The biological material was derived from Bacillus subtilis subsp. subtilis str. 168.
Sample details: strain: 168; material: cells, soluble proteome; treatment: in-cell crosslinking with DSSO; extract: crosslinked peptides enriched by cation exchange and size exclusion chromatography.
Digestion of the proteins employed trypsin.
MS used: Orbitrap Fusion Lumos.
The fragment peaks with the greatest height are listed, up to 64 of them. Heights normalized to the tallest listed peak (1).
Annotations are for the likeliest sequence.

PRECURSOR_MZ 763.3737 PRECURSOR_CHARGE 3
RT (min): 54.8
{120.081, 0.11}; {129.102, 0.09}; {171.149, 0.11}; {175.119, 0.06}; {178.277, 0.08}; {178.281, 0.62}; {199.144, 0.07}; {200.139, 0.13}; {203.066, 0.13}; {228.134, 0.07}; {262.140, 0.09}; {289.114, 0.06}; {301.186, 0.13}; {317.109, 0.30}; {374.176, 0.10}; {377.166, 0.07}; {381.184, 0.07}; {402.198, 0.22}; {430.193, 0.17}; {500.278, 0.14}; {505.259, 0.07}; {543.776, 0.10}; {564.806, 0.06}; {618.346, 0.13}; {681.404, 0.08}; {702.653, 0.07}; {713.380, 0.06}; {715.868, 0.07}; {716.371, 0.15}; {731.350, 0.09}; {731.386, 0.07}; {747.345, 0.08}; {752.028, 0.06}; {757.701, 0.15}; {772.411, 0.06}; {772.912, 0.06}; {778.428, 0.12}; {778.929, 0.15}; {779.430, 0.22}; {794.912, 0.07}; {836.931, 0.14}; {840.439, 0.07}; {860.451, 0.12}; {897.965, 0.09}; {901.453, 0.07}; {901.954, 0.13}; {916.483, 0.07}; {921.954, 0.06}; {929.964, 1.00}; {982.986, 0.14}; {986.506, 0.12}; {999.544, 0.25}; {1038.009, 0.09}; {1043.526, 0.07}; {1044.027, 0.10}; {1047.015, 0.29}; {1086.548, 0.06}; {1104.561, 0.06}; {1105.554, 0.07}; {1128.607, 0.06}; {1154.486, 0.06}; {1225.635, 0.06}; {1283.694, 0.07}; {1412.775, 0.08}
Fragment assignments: y17^2 (929.96), b3 (317.11), y9 (999.54), a4 (402.20), b4 (430.19), p-NH3^3 (757.70), y9^2 (500.28), y15^2 (836.93), y16^2 M+1 (901.95), b2 (203.07), y5 (618.35), y18^2 (986.51), y19^2 M+1 (1044.03), y17-CH4SO^2 (897.97), y1-H2O (129.10), y2 (262.14), y12 (1283.69), y3 (377.17), y13^2 (715.87), y16^2 (901.45), y4 (505.26), y19^2 (1043.53), a3 (289.11), y14^2 M+1 (772.91), y14^2 (772.41)
Sequence: SDNIGEEIM[+15.9949]GVQPNAVLKDDK (firm, 99%)
Matched intensity: 48%; Cleavages seen: 13 of 20; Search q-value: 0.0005; Protein: Uncharacterized protein YtoQ (ytoQ, O34305); Position in protein: 42-62; Taxon: Bacillus subtilis; Residues whose order the peaks leave open: S1-D2, G10-Q12, P13-V16, D20-K21